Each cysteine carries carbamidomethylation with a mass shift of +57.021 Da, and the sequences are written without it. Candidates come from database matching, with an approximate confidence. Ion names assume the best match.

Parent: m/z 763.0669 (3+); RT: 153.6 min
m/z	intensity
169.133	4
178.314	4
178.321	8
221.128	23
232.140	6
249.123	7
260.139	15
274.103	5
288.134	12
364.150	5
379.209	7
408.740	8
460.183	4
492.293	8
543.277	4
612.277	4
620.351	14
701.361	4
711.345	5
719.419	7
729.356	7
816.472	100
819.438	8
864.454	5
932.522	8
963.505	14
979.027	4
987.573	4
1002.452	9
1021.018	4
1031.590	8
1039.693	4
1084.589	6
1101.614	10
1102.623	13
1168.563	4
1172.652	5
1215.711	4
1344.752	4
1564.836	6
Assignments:
mz,ion
232.14,y2
260.14,a2
274.10,internal TGD
288.13,b2
379.21,y3
408.74,y7^2+
460.18,b4
492.29,y4
612.28,b6-H2O
620.35,y5
701.36,a7
711.35,b7-H2O
719.42,y6
729.36,b7
816.47,y7
963.51,y18-NH3^2+
987.57,y8
1002.45,b10
1084.59,y9-NH3
1101.61,y9
1102.62,y9 iso1
1168.56,b12-H2O
1172.65,y10
Best match: TWGDLGVTGDLANK[Carbamyl]PVQLFGR (0.90)
Modifications: carbamylation on K14
Intensity explained: 71%
Bond coverage: 13 of 20
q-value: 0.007
Precursor neutral mass: 2286.179 Da
Order taken from the database: T1-W2, G3-D4, L5-V7, T8-D10, G20-R21

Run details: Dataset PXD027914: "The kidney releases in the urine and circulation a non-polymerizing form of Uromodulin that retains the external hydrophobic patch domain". Recorded for this sample: organism: Homo sapiens; method: Orbitrap Fusion Lumos, trypsin digest, EThcD. The proteins had been digested by trypsin. The fragments were produced by HCD.